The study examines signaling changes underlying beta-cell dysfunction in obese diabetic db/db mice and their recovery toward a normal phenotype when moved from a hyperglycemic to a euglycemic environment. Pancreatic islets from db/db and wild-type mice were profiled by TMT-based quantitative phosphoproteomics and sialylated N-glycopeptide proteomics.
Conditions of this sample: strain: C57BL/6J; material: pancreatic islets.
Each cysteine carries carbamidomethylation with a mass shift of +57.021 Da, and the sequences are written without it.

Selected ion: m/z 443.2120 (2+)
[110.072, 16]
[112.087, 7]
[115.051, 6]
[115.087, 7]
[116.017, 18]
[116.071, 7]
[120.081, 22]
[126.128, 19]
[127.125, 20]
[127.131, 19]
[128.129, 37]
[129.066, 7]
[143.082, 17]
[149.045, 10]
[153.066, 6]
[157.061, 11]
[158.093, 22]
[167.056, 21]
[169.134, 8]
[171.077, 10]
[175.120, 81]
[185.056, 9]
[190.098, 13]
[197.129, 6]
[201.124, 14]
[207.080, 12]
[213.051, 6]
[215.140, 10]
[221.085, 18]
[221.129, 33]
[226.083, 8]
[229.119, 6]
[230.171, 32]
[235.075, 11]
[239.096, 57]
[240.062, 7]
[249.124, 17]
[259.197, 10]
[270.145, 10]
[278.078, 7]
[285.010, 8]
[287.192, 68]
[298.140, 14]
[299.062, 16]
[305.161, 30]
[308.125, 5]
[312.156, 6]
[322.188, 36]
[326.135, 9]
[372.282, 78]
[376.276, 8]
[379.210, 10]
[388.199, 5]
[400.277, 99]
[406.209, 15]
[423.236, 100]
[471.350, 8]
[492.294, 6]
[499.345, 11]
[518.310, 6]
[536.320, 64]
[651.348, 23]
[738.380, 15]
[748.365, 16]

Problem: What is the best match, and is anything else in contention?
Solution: M[Oxidation]SN[Deamidated]ITFR
Certainty: secure, 99%
Lower-ranked matches: none

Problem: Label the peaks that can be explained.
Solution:
immonium R-17 112.087
immonium F 120.081
y1-17 158.093
b2-64 171.077
y1 175.120
a2 207.080
b2 235.075
y2-17 305.161
y2 322.188
y3-17 406.209
y3 423.236
y4-18 518.310
y4 536.320
y5 651.348
y6 738.380

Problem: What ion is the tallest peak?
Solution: m/z 423.236 represents y3, namely the last 3 residues (TFR), charge 1+.

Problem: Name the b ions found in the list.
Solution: b2.

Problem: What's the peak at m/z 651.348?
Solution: Ion: y5. m/z: 651.348. Corresponds to the last 5 residues (NITFR), charge 1+.